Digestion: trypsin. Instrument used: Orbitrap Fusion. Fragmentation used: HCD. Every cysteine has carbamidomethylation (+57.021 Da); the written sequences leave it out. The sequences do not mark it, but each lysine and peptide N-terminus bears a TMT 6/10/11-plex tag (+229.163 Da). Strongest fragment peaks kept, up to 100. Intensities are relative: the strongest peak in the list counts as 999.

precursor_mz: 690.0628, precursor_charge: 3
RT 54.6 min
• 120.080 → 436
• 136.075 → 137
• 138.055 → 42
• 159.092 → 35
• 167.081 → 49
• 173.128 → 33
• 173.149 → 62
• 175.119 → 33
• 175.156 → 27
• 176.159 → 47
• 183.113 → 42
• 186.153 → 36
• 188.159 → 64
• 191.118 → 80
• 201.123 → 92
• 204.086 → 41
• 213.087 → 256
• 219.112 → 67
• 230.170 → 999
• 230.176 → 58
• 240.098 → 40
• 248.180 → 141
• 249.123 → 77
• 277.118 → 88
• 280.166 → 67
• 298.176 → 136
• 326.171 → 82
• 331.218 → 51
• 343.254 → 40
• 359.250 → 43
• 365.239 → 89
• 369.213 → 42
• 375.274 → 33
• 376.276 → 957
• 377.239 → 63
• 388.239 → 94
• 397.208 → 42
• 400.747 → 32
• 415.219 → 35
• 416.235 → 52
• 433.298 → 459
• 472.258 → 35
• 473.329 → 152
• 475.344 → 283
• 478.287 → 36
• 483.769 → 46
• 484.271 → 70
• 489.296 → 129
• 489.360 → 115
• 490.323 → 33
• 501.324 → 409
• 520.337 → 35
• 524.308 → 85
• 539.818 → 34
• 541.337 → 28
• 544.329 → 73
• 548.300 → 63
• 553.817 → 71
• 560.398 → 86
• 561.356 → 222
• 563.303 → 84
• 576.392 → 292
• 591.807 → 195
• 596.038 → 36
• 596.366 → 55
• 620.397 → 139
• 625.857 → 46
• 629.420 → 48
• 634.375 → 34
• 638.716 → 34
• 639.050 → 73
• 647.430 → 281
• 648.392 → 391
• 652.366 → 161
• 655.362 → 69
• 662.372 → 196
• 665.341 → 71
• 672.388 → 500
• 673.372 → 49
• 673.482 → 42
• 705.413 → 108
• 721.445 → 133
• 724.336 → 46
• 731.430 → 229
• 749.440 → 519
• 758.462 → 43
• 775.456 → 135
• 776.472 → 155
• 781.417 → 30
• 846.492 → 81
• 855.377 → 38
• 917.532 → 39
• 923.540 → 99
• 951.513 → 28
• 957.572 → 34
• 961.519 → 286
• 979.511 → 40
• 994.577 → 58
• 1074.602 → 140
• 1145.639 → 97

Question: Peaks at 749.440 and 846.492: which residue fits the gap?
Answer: That is a gap of 97.052, so it matches proline (P) (residue mass 97.053).

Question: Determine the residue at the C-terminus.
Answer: It is lysine (K).

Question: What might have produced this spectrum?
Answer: TGLFTPDLAFEATVK (confident)

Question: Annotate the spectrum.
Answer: 120.080 is immonium F, 173.128 is int TV-CO, 183.113 is int TV-H2O, 191.118 is int AF-CO, 201.123 is int TV, 213.087 is int PD, 219.112 is int AF, 230.170 is tag ion, 249.123 is int FT, 277.118 is int FE, 326.171 is int PDL, 331.218 is b1, 359.250 is y1-NH3, 376.276 is y1, 388.239 is b2, 397.208 is int PDLA, 473.329 is a3, 475.344 is y2, 501.324 is b3, 576.392 is y3, 620.397 is a4, 629.420 is y4-H2O, 647.430 is y4, 648.392 is b4, 721.445 is a5, 731.430 is b5-H2O, 749.440 is b5, 758.462 is y5-H2O, 776.472 is y5, 846.492 is b6, 923.540 is y6, 961.519 is b7, 994.577 is y7, 1074.602 is b8, 1145.639 is b9
Looks chimeric with: ADFVLAANSYDLAIK, 3+, precursor 690.39. Ions: 416.235 is b2, 489.360 is y2, 560.398 is y3, 563.303 is b3, 662.372 is b4, 673.482 is y4, 775.456 is b5, 917.532 is b7